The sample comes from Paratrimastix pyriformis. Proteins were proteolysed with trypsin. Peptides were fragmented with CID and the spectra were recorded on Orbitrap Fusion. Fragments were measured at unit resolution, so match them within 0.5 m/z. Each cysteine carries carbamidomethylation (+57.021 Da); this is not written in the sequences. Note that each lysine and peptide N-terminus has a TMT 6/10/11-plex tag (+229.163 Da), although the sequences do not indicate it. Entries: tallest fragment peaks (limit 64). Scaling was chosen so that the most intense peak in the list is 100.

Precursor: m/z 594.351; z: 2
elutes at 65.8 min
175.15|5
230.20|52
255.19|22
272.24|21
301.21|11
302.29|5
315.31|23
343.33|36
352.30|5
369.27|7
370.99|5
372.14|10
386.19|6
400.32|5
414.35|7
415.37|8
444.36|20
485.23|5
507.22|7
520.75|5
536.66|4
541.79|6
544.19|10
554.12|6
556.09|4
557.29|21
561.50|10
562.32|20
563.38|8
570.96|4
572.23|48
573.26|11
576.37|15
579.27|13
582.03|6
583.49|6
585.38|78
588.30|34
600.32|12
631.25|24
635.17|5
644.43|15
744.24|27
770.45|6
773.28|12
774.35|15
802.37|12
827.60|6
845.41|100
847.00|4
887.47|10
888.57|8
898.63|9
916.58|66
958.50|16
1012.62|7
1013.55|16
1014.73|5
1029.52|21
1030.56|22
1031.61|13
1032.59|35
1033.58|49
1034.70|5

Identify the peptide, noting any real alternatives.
{"ITLSGTNPR": "secure"}

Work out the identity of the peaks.
* 845.41 = y8
* 585.38 = prec-H2O++
* 916.58 = b7
* 343.33 = b1
* 744.24 = y7
* 631.25 = y6
* 315.31 = a1
* 255.19 = y2-NH3
* 272.24 = y2
* 557.29 = b3
* 444.36 = b2
* 1013.55 = b8
* 644.43 = b4
* 802.37 = b6
* 544.19 = y5
* 898.63 = b7-H2O
* 369.27 = y3-NH3
* 827.60 = y8-H2O
* 386.19 = y3
* 175.15 = y1
* 1014.73 = b8 M+1